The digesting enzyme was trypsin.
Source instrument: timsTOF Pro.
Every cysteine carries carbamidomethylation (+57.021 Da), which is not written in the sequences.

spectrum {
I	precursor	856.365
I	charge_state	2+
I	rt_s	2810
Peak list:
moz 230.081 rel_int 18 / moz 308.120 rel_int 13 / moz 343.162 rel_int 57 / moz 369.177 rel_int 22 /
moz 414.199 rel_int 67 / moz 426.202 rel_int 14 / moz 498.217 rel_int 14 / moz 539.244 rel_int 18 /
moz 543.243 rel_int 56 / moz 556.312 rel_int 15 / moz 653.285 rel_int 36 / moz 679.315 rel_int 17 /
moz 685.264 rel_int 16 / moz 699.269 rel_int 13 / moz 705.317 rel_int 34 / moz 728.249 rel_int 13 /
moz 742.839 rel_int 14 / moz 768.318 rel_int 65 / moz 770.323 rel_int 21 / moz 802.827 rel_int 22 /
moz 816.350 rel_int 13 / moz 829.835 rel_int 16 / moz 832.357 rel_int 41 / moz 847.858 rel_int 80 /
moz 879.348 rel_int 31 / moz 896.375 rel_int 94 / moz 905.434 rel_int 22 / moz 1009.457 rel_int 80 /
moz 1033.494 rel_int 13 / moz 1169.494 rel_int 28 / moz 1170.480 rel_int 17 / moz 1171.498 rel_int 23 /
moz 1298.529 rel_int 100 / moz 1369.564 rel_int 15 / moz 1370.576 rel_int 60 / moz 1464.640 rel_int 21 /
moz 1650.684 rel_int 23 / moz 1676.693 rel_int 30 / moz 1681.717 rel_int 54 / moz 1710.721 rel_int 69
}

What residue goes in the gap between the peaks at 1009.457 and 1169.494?
Delta = 160.037; match: cysteine (C) with carbamidomethylation (residue mass 160.031).

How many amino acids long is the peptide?
Length: 14 residues.

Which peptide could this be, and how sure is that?
DNLAECLQDNDYNK 99%

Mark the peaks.
b2 at 230.081 | b3 at 343.162 | b4 at 414.199 | y4 at 539.244 | b5 at 543.243 | y5 at 653.285 | b6-H2O at 685.264 | y6 at 768.318 | b7 at 816.350 | precursor-NH3(2+) at 847.858 | y7-NH3 at 879.348 | y7 at 896.375 | y8 at 1009.457 | y9 at 1169.494 | y10 at 1298.529 | y11 at 1369.564 | y12-H2O at 1464.640